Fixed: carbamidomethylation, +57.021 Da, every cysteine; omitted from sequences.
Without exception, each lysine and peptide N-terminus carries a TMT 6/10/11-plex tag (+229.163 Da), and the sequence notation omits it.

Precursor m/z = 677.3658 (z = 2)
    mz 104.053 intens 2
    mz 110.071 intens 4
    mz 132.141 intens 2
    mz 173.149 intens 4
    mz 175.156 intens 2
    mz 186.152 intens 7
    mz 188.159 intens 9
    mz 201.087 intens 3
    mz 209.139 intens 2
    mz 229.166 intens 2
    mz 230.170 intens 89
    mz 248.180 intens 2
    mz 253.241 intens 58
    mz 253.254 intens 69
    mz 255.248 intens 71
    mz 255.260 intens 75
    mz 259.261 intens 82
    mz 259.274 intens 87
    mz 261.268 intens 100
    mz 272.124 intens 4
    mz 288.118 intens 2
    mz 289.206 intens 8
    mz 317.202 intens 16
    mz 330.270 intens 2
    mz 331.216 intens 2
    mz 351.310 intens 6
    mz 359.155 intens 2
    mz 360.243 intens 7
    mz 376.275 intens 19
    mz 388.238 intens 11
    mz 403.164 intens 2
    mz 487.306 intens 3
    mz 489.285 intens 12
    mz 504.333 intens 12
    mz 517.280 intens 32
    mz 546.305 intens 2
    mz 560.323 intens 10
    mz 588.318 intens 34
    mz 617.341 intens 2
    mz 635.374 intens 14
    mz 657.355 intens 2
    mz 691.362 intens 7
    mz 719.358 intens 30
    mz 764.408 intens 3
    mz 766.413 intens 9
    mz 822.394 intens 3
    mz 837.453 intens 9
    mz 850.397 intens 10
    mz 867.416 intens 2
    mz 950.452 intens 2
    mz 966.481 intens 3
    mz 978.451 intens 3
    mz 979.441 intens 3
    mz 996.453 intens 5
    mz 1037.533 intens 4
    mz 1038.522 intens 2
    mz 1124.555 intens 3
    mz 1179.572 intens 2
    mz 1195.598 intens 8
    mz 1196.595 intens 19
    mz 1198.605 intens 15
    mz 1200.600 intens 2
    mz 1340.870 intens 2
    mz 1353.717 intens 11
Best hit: SAEAMMQK - almost certain
Elemental formula: C51[13C]8H102N12[15N]2O17S2
Calculated mass: 1352.7198 Da
Matched intensity: 35%
Backbone bonds with an ion: 7 of 7
Protein: Delta(3,5)-Delta(2,4)-dienoyl-CoA isomerase, mitochondrial (MGAL_10B055141, A0A8B6EPU1)
Protein positions: 291-298
Precursor neutral mass: 1352.717 Da
Assigned peaks:
    mz 104.053 intens 2 (imm(M))
    mz 110.071 intens 4 (?)
    mz 132.141 intens 2 (?)
    mz 173.149 intens 4 (?)
    mz 175.156 intens 2 (?)
    mz 186.152 intens 7 (?)
    mz 188.159 intens 9 (?)
    mz 201.087 intens 3 (?)
    mz 209.139 intens 2 (?)
    mz 229.166 intens 2 (?)
    mz 230.170 intens 89 (tag ion)
    mz 248.180 intens 2 (?)
    mz 253.241 intens 58 (?)
    mz 253.254 intens 69 (?)
    mz 255.248 intens 71 (?)
    mz 255.260 intens 75 (?)
    mz 259.261 intens 82 (?)
    mz 259.274 intens 87 (?)
    mz 261.268 intens 100 (?)
    mz 272.124 intens 4 (int AEA)
    mz 288.118 intens 2 (?)
    mz 289.206 intens 8 (a1)
    mz 317.202 intens 16 (b1)
    mz 330.270 intens 2 (?)
    mz 331.216 intens 2 (?)
    mz 351.310 intens 6 (?)
    mz 359.155 intens 2 (?)
    mz 360.243 intens 7 (a2)
    mz 376.275 intens 19 (y1)
    mz 388.238 intens 11 (b2)
    mz 403.164 intens 2 (int AEAM)
    mz 487.306 intens 3 (y2-17)
    mz 489.285 intens 12 (a3)
    mz 504.333 intens 12 (y2)
    mz 517.280 intens 32 (b3)
    mz 546.305 intens 2 (?)
    mz 560.323 intens 10 (a4)
    mz 588.318 intens 34 (b4)
    mz 617.341 intens 2 (?)
    mz 635.374 intens 14 (y3)
    mz 657.355 intens 2 (?)
    mz 691.362 intens 7 (a5)
    mz 719.358 intens 30 (b5)
    mz 764.408 intens 3 (?)
    mz 766.413 intens 9 (y4)
    mz 822.394 intens 3 (?)
    mz 837.453 intens 9 (y5)
    mz 850.397 intens 10 (b6)
    mz 867.416 intens 2 (?)
    mz 950.452 intens 2 (?)
    mz 966.481 intens 3 (?)
    mz 978.451 intens 3 (b7)
    mz 979.441 intens 3 (?)
    mz 996.453 intens 5 (?)
    mz 1037.533 intens 4 (y7)
    mz 1038.522 intens 2 (?)
    mz 1124.555 intens 3 (?)
    mz 1179.572 intens 2 (?)
    mz 1195.598 intens 8 (?)
    mz 1196.595 intens 19 (?)
    mz 1198.605 intens 15 (?)
    mz 1200.600 intens 2 (?)
    mz 1340.870 intens 2 (?)
    mz 1353.717 intens 11 (precursor)

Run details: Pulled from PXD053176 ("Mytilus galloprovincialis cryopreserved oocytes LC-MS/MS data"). Material from Mytilus galloprovincialis was analysed. Sample conditions: material: oocytes; multiplexed conditions: seawater control, DMSO 1.5 M, ethylene glycol 1.5 M, each cryoprotectant with flash freezing or monitored slow freezing; fraction: 5. Proteolytic enzyme: trypsin. The peptides were measured on LTQ Orbitrap Elite.